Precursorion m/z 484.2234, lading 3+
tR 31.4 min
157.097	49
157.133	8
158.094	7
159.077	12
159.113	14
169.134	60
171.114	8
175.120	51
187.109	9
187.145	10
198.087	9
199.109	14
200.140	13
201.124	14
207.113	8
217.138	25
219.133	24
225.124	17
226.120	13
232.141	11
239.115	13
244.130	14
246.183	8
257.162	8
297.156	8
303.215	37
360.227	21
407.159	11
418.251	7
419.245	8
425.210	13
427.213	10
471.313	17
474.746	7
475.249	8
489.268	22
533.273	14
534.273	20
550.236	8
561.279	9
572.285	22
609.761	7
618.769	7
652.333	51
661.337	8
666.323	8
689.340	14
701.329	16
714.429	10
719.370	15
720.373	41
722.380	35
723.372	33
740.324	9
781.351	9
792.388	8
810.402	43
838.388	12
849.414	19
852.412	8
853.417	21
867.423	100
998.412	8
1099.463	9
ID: LTHTC[+57.0215]HESYFR
Chance of being right: 90%
Next best: none
PTMs: carbamidomethylation on C5; Molecular formula: C63H91N19O19S; Calculated monoisotopic mass: 1449.6459 Da; Matched intensity: 14%; Cleavages seen: 7 of 10
Matched peaks: 175.120 (y1), 572.285 (y4), 701.329 (y5), 838.388 (y6), 187.145 (a2), 1099.463 (y8), 998.412 (y7), 550.236 (y8^2), 609.761 (y9-18^2), 158.094 (y1-17), 618.769 (y9^2)
Probably co-isolated: VGSAYENVK, charge 2, m/z 483.75; its peaks: 157.097 (b2), 244.130 (b3), 246.183 (y2), 360.227 (y3), 489.268 (y4), 652.333 (y5), 723.372 (y6), 810.402 (y7), 867.423 (y8)

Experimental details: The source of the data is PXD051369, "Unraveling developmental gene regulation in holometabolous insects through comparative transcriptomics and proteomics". The sample was taken from Bombyx mori. Sample conditions: material: whole animal; time: pupa, day 3 post-pupation; stage: pupa. Proteolytic enzyme: trypsin. The mass spectrometer used was Orbitrap Exploris 480, with HCD as the fragmentation method.